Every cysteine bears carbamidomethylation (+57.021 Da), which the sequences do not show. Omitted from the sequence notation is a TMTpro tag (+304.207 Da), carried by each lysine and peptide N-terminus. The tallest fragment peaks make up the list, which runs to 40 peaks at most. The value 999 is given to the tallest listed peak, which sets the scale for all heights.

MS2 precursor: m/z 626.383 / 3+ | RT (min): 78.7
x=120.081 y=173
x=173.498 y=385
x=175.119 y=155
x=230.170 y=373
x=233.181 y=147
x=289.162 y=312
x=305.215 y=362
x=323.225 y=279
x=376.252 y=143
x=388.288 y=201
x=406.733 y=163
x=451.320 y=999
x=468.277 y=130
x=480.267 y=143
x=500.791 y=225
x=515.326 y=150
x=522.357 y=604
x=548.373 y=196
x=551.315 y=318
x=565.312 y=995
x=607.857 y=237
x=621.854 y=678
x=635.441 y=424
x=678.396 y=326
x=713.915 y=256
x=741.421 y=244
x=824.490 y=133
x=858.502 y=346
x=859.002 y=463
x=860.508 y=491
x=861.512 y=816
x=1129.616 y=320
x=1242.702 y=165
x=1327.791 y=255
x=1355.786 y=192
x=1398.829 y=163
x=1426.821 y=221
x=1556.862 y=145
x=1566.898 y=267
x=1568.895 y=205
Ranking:
  ARPELEELLAK - 99%
PTMs: only the fixed ones; Theoretical neutral mass: 1876.1279 Da; Matched intensity: 53%; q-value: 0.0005; Observed mass: 1876.127 Da; Residues whose order the peaks leave open: R2-E6
Matched peaks: 451.32 y1, 522.36 y2, 635.44 y3, 376.25 b1, 500.79 b6²⁺, 1129.62 b7, 565.31 b7²⁺, 1242.70 b8, 621.85 b8²⁺, 1355.79 b9, 678.40 b9²⁺, 1426.82 b10, 713.92 b10²⁺, 1327.79 y9-H2O, 515.33 b2-NH3, 741.42 b4-NH3, 1398.83 a10, 305.22 whole tag

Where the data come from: The sample was taken from Rattus norvegicus. Conditions of this sample: material: whole brain. Digestion was done with trypsin. Instrument: Orbitrap Fusion, HCD.